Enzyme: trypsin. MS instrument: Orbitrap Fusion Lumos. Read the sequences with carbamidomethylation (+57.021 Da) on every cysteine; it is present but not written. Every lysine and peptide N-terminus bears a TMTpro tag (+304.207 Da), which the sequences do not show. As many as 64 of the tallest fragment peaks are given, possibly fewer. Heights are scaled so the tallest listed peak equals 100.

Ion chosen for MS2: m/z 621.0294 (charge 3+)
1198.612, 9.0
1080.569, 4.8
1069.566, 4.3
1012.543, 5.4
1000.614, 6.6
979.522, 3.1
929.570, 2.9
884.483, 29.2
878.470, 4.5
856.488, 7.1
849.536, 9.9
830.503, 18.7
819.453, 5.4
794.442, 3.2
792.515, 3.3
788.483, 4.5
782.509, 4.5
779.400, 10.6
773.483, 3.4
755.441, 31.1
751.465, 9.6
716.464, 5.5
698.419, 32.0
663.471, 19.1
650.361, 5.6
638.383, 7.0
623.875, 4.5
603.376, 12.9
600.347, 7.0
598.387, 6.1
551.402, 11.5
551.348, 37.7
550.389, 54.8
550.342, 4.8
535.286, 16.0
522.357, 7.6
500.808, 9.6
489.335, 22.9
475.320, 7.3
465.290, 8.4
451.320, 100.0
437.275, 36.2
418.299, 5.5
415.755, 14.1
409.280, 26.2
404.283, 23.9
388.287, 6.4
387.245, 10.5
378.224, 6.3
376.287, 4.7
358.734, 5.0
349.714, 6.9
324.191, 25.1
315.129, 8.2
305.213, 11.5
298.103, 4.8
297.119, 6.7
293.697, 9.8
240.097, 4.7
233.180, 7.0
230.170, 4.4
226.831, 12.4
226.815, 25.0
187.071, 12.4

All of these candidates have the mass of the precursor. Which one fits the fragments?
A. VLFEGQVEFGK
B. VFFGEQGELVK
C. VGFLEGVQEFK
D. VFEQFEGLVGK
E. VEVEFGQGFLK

B fits best. Ion matches (b and y): 2 for A, 13 for B, 3 for C, 3 for D and 2 for E.

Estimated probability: 99%
Annotated peaks: y1 (451.320); y2 (550.389); b2 (551.348); b3 (698.419); b4 (755.441); b5 (884.483); b1 (404.283); y3 (663.471); GE internal (187.071); cleaved tag (305.213); y5 (849.536); b8 (1198.612); GEQ internal (315.129); a5 (856.488); GEQ-H2O internal (297.119); b6 (1012.543); a1 (376.287); b7 (1069.566); y4 (792.515)